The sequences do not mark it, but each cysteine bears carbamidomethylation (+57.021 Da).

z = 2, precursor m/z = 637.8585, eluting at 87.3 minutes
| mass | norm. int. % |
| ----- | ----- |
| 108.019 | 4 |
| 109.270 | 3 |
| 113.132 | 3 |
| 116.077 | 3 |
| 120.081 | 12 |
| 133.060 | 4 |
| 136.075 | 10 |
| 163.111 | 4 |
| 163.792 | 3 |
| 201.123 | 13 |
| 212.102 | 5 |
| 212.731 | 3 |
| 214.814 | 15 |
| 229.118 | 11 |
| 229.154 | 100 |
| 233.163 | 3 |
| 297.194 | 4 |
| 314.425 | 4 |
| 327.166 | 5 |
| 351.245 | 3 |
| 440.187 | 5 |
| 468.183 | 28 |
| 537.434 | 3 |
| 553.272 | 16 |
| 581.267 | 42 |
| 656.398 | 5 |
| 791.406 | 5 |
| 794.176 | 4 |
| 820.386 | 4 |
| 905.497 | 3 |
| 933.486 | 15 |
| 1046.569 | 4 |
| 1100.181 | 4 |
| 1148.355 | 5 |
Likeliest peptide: SQDHIPLAALPL, more likely than not
Neutral mass: 1273.702 Da
Ion assignments: 229.154 = y2 | 468.183 = b4 | 581.267 = b5 | 791.406 = b7 | 933.486 = b9 | 1046.569 = b10 | 440.187 = a4 | 553.272 = a5

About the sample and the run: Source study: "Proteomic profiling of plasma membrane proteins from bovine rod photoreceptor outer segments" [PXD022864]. Species listed for the study: Bos taurus and Mus musculus. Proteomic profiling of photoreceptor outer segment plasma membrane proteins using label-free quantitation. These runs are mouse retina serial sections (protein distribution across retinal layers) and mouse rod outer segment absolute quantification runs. Experimental condition: material: retina serial section; section number: 3. Peptides were generated by digestion with trypsin. Data were collected with HCD fragmentation on Q Exactive HF.